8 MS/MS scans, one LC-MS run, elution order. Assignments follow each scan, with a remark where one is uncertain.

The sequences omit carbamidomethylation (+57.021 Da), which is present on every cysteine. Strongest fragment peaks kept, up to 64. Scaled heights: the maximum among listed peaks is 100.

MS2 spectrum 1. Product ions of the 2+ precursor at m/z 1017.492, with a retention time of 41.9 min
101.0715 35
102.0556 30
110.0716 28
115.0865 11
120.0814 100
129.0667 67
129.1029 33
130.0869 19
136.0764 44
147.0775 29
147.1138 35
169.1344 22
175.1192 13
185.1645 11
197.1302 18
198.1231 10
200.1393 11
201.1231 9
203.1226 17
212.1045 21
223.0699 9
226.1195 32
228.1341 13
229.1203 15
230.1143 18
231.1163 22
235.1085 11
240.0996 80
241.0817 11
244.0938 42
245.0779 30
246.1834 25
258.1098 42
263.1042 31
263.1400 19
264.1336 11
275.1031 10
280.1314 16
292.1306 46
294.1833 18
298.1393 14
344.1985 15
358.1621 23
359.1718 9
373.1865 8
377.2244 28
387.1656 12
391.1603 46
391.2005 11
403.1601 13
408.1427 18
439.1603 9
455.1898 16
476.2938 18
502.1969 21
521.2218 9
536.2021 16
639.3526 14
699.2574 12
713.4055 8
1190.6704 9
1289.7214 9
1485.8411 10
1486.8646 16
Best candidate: EQFDQVLDEYQYVMVK
Confidence in the match: probable, 90%
Observed mass: 2032.969 Da
Marked peaks:
101.0715 35 Q immonium
102.0556 30 a1
110.0716 28 ?
115.0865 11 ?
120.0814 100 F immonium
129.0667 67 ?
129.1029 33 y1-H2O
130.0869 19 y1-NH3
136.0764 44 Y immonium
147.0775 29 ?
147.1138 35 y1
169.1344 22 ?
175.1192 13 ?
185.1645 11 ?
197.1302 18 ?
198.1231 10 ?
200.1393 11 ?
201.1231 9 ?
203.1226 17 ?
212.1045 21 ?
223.0699 9 ?
226.1195 32 ?
228.1341 13 ?
229.1203 15 ?
230.1143 18 a2
231.1163 22 ?
235.1085 11 ?
240.0996 80 b2-H2O
241.0817 11 b2-NH3
244.0938 42 ?
245.0779 30 ?
246.1834 25 y2
258.1098 42 b2
263.1042 31 ?
263.1400 19 ?
264.1336 11 ?
275.1031 10 ?
280.1314 16 ?
292.1306 46 ?
294.1833 18 ?
298.1393 14 ?
344.1985 15 ?
358.1621 23 int(LDE)
359.1718 9 ?
373.1865 8 ?
377.2244 28 y3
387.1656 12 b3-H2O
391.1603 46 ?
391.2005 11 int(QYV)
403.1601 13 ?
408.1427 18 int(DEY)
439.1603 9 ?
455.1898 16 ?
476.2938 18 y4
502.1969 21 b4-H2O
521.2218 9 ?
536.2021 16 int(DEYQ)
639.3526 14 y5
699.2574 12 ?
713.4055 8 ?
1190.6704 9 ?
1289.7214 9 ?
1485.8411 10 ?
1486.8646 16 ?

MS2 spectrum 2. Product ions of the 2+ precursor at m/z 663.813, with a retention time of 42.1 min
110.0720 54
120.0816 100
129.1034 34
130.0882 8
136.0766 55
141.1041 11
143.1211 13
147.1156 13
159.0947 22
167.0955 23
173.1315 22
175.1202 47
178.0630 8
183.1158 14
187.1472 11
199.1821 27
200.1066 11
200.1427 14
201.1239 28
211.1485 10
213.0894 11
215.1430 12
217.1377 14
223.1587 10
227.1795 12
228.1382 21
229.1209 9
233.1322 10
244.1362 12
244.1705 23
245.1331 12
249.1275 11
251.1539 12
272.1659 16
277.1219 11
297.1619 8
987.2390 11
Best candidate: unknown
Observed mass: 1325.611 Da

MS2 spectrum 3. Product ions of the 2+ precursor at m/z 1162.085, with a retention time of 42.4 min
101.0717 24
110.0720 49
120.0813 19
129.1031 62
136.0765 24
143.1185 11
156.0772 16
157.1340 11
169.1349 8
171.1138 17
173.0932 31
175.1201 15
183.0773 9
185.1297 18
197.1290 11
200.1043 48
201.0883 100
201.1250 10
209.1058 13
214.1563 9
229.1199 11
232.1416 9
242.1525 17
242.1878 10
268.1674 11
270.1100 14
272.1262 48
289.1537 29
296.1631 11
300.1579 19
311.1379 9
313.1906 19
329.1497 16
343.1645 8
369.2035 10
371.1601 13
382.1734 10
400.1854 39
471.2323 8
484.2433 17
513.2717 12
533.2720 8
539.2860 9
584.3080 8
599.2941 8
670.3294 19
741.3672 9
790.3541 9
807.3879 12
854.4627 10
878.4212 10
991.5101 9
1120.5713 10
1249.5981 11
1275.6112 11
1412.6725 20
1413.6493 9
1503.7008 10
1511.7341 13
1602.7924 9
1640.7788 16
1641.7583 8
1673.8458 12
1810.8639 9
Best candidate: AEAQIAVEVYEELAHATEGRH
Confidence in the match: confident, 99%
Observed mass: 2322.155 Da
Marked peaks:
101.0717 24 Q immonium
110.0720 49 H immonium
120.0813 19 ?
129.1031 62 ?
136.0765 24 Y immonium
143.1185 11 int(AV-CO)
156.0772 16 y1
157.1340 11 int(IA-CO)
169.1349 8 ?
171.1138 17 int(AV)
173.0932 31 a2
175.1201 15 ?
183.0773 9 b2-H2O
185.1297 18 int(IA)
197.1290 11 ?
200.1043 48 int(AQ)
201.0883 100 b2
201.1250 10 int(VE-CO)
209.1058 13 int(AH)
214.1563 9 int(QI-CO)
229.1199 11 int(VE)
232.1416 9 ?
242.1525 17 int(QI)
242.1878 10 ?
268.1674 11 ?
270.1100 14 ?
272.1262 48 b3
289.1537 29 ?
296.1631 11 ?
300.1579 19 int(AVE)
311.1379 9 int(EAQ-H2O)
313.1906 19 int(AQI)
329.1497 16 int(EAQ)
343.1645 8 ?
369.2035 10 y3
371.1601 13 ?
382.1734 10 b4-H2O
400.1854 39 b4
471.2323 8 ?
484.2433 17 ?
513.2717 12 b5
533.2720 8 ?
539.2860 9 ?
584.3080 8 b6
599.2941 8 y5
670.3294 19 y6
741.3672 9 ?
790.3541 9 y7-NH3
807.3879 12 y7
854.4627 10 ?
878.4212 10 y8
991.5101 9 y9
1120.5713 10 y10
1249.5981 11 y11
1275.6112 11 ?
1412.6725 20 y12
1413.6493 9 ?
1503.7008 10 ?
1511.7341 13 y13
1602.7924 9 ?
1640.7788 16 y14
1641.7583 8 ?
1673.8458 12 ?
1810.8639 9 y16

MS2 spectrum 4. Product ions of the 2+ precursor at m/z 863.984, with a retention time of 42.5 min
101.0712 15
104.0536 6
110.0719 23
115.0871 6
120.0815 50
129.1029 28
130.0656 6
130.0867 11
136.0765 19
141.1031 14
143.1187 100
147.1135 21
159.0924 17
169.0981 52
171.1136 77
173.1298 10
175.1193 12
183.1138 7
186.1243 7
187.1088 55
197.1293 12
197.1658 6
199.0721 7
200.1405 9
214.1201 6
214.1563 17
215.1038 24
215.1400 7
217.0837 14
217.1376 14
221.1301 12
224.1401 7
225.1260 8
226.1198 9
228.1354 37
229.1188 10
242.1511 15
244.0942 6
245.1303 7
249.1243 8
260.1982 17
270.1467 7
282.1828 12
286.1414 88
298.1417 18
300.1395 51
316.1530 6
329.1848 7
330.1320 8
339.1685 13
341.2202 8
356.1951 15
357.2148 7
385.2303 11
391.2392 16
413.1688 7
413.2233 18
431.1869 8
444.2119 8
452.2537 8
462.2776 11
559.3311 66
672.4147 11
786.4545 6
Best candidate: no peptide assigned
Observed mass: 1725.953 Da

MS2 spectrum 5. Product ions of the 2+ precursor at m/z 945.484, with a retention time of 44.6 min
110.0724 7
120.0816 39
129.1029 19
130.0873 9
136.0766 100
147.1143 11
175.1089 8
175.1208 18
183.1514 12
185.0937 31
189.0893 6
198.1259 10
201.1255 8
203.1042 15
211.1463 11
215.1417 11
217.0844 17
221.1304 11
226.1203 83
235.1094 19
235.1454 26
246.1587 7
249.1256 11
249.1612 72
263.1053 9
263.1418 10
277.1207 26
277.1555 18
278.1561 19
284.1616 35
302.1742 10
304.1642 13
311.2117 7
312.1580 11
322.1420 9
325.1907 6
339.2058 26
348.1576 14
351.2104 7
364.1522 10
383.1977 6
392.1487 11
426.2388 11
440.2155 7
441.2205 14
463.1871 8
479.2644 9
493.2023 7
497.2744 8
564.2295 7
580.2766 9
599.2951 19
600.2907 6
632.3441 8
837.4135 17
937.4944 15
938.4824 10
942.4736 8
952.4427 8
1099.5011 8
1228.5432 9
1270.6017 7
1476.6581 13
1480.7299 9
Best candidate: YLTDFEALPQISAYMK
Confidence in the match: probable, 85%
Observed mass: 1888.953 Da
Marked peaks:
110.0724 7 ?
120.0816 39 F immonium
129.1029 19 y1-H2O
130.0873 9 y1-NH3
136.0766 100 Y immonium
147.1143 11 y1
175.1089 8 ?
175.1208 18 ?
183.1514 12 ?
185.0937 31 ?
189.0893 6 ?
198.1259 10 ?
201.1255 8 ?
203.1042 15 ?
211.1463 11 ?
215.1417 11 ?
217.0844 17 ?
221.1304 11 ?
226.1203 83 ?
235.1094 19 ?
235.1454 26 ?
246.1587 7 ?
249.1256 11 ?
249.1612 72 a2
263.1053 9 ?
263.1418 10 ?
277.1207 26 ?
277.1555 18 b2
278.1561 19 y2
284.1616 35 ?
302.1742 10 ?
304.1642 13 ?
311.2117 7 ?
312.1580 11 ?
322.1420 9 int(SAY)
325.1907 6 ?
339.2058 26 int(LPQ)
348.1576 14 int(FEA)
351.2104 7 ?
364.1522 10 int(TDF)
383.1977 6 ?
392.1487 11 int(DFE)
426.2388 11 int(PQIS)
440.2155 7 ?
441.2205 14 y3
463.1871 8 int(DFEA)
479.2644 9 ?
493.2023 7 ?
497.2744 8 int(PQISA)
564.2295 7 ?
580.2766 9 ?
599.2951 19 y5
600.2907 6 ?
632.3441 8 ?
837.4135 17 ?
937.4944 15 y8
938.4824 10 ?
942.4736 8 ?
952.4427 8 ?
1099.5011 8 ?
1228.5432 9 ?
1270.6017 7 ?
1476.6581 13 ?
1480.7299 9 ?

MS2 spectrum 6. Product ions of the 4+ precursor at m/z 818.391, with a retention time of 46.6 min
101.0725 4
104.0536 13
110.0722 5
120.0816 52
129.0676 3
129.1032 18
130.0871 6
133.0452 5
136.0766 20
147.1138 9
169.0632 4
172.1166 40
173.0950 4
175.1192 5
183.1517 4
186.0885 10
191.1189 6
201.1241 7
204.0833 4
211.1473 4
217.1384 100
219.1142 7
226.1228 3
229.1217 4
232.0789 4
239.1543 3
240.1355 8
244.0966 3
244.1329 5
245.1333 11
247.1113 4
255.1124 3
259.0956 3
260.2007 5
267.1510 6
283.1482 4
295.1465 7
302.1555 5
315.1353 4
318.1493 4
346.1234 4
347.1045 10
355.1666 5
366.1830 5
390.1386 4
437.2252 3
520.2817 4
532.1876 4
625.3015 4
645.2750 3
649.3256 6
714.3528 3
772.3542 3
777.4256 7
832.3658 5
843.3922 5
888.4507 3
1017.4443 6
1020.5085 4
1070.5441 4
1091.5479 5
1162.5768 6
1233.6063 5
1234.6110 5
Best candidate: MIGQCADLDKEFYTAFFAAADQKEEMLK
Confidence in the match: probable, 90%
Observed mass: 3269.535 Da
Marked peaks:
101.0725 4 Q immonium
104.0536 13 M immonium
110.0722 5 ?
120.0816 52 F immonium
129.0676 3 ?
129.1032 18 y1-H2O
130.0871 6 y1-NH3
133.0452 5 C(cam) immonium
136.0766 20 Y immonium
147.1138 9 y1
169.0632 4 ?
172.1166 40 ?
173.0950 4 int(TA)
175.1192 5 ?
183.1517 4 ?
186.0885 10 int(GQ)
191.1189 6 int(AF-CO)
201.1241 7 int(DL-CO)
204.0833 4 ?
211.1473 4 ?
217.1384 100 a2
219.1142 7 int(AF)
226.1228 3 ?
229.1217 4 int(DL)
232.0789 4 ?
239.1543 3 ?
240.1355 8 ?
244.0966 3 int(DQ)
244.1329 5 int(DK)
245.1333 11 b2
247.1113 4 ?
255.1124 3 ?
259.0956 3 int(EE)
260.2007 5 y2
267.1510 6 int(FF-CO)
283.1482 4 ?
295.1465 7 int(FF)
302.1555 5 b3
315.1353 4 ?
318.1493 4 ?
346.1234 4 ?
347.1045 10 int(CAD)
355.1666 5 ?
366.1830 5 int(AFF)
390.1386 4 int(EEM)
437.2252 3 ?
520.2817 4 y4
532.1876 4 ?
625.3015 4 ?
645.2750 3 ?
649.3256 6 y5
714.3528 3 ?
772.3542 3 ?
777.4256 7 y6
832.3658 5 ?
843.3922 5 ?
888.4507 3 y7-NH3
1017.4443 6 ?
1020.5085 4 y8
1070.5441 4 ?
1091.5479 5 y9
1162.5768 6 y10
1233.6063 5 ?
1234.6110 5 ?

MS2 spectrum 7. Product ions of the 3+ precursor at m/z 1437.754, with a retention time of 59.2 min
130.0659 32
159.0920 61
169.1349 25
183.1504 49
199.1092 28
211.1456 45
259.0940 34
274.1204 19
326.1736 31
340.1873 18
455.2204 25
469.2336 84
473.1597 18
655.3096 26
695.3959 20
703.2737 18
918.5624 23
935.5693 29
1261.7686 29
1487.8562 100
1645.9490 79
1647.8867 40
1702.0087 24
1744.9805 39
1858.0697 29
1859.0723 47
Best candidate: TPVNSSSPVWSWNEWDPLEEIIVGTPEGAVVPRPLPEVK
Confidence in the match: possible, 60%
Observed mass: 4310.240 Da
Marked peaks:
130.0659 32 ?
159.0920 61 W immonium
169.1349 25 ?
183.1504 49 int(PL-CO)
199.1092 28 b2
211.1456 45 int(PL)
259.0940 34 int(EE)
274.1204 19 int(WS)
326.1736 31 int(DPL)
340.1873 18 int(PLE)
455.2204 25 ?
469.2336 84 int(PLEE)
473.1597 18 ?
655.3096 26 b7-H2O
695.3959 20 int(PLEEII)
703.2737 18 ?
918.5624 23 ?
935.5693 29 y8
1261.7686 29 y12
1487.8562 100 y14
1645.9490 79 y16
1647.8867 40 ?
1702.0087 24 ?
1744.9805 39 y17
1858.0697 29 y18
1859.0723 47 y18 13C

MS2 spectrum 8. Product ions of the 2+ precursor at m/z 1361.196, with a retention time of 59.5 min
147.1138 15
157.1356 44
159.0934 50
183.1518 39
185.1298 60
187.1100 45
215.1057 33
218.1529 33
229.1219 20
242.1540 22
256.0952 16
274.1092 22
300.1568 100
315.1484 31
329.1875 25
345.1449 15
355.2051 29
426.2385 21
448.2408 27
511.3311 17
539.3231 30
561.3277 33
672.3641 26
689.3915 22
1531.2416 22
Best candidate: ALDVDSPLGSALLSAGESYWQLTEAK
Confidence in the match: probable, 90%
Observed mass: 2720.377 Da
Marked peaks:
147.1138 15 y1
157.1356 44 a2
159.0934 50 W immonium
183.1518 39 ?
185.1298 60 b2
187.1100 45 int(DV-CO)
215.1057 33 int(DV)
218.1529 33 y2
229.1219 20 int(LD)
242.1540 22 int(QL)
256.0952 16 ?
274.1092 22 ?
300.1568 100 b3
315.1484 31 int(WQ)
329.1875 25 y3-H2O
345.1449 15 int(SAGE)
355.2051 29 ?
426.2385 21 int(PLGSA)
448.2408 27 y4
511.3311 17 ?
539.3231 30 int(PLGSAL)
561.3277 33 y5
672.3641 26 y6-NH3
689.3915 22 y6
1531.2416 22 ?

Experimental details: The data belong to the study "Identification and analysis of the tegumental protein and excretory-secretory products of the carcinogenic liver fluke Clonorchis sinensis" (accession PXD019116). Organisms in this study: Rattus norvegicus and Clonorchis sinensis. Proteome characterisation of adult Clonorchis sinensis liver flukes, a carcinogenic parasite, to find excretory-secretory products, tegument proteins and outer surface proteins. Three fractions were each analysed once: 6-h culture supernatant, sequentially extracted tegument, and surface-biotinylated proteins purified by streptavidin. Recorded for this sample: time: adult stage. The peptides result from digestion with trypsin. The peptides were measured on LTQ Orbitrap Elite.